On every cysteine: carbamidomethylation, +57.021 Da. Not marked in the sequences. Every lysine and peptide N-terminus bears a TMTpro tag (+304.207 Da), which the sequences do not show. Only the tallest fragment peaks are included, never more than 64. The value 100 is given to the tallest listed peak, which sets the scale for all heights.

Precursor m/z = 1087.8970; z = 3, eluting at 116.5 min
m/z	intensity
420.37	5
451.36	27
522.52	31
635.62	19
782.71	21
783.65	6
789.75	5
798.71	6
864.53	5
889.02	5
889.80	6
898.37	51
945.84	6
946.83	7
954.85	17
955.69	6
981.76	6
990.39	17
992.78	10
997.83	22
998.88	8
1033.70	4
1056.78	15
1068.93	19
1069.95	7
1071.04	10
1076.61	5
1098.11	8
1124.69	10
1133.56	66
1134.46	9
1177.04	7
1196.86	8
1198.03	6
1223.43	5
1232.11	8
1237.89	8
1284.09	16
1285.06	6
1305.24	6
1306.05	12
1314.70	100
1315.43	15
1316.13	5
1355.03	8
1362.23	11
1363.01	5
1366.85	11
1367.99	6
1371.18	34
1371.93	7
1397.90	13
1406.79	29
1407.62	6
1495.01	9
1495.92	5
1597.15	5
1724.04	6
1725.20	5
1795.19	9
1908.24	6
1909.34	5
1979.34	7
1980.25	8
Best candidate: DISEDQSSAEQTQALASQASQFLAK
Reliability: almost certain, 99%
Modifications: only the fixed ones
Intensity explained: 51%
Cleavages seen: 19 of 24
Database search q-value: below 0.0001
Measured neutral mass: 3260.669 Da
Order not shown by the fragments: I2-D5, S7-A9
Interpreted peaks:
420.37	5	b_1
451.36	27	y_1
522.52	31	y_2
635.62	19	y_3
782.71	21	y_4
783.65	6	y_4 isotope
789.75	5	b_12-18^2
798.71	6	b_12^2
864.53	5	b_5
889.02	5	?
889.80	6	?
898.37	51	b_14^2
945.84	6	b_15-18^2
946.83	7	?
954.85	17	b_15^2
955.69	6	?
981.76	6	?
990.39	17	b_16^2
992.78	10	b_6
997.83	22	y_6
998.88	8	y_6 isotope
1033.70	4	b_17^2
1056.78	15	?
1068.93	19	y_7
1069.95	7	y_7 isotope
1071.04	10	?
1076.61	5	?
1098.11	8	?
1124.69	10	?
1133.56	66	?
1134.46	9	?
1177.04	7	b_20^2
1196.86	8	y_8
1198.03	6	y_8 isotope
1223.43	5	?
1232.11	8	?
1237.89	8	b_9
1284.09	16	y_9
1285.06	6	y_9 isotope
1305.24	6	b_22-18^2
1306.05	12	?
1314.70	100	?
1315.43	15	?
1316.13	5	?
1355.03	8	y_10
1362.23	11	?
1363.01	5	?
1366.85	11	b_10
1367.99	6	b_10 isotope
1371.18	34	?
1371.93	7	?
1397.90	13	?
1406.79	29	?
1407.62	6	?
1495.01	9	b_11
1495.92	5	b_11 isotope
1597.15	5	?
1724.04	6	b_13
1725.20	5	b_13 isotope
1795.19	9	b_14
1908.24	6	b_15
1909.34	5	b_15 isotope
1979.34	7	b_16
1980.25	8	b_16 isotope

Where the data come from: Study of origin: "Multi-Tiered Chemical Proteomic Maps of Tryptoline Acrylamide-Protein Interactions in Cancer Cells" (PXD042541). Material from Homo sapiens was analysed. The sample: strain: Ramos; material: cells. Protease: trypsin. Peptide fragmentation: CID. MS2 resolution: low (0.5 m/z tolerance).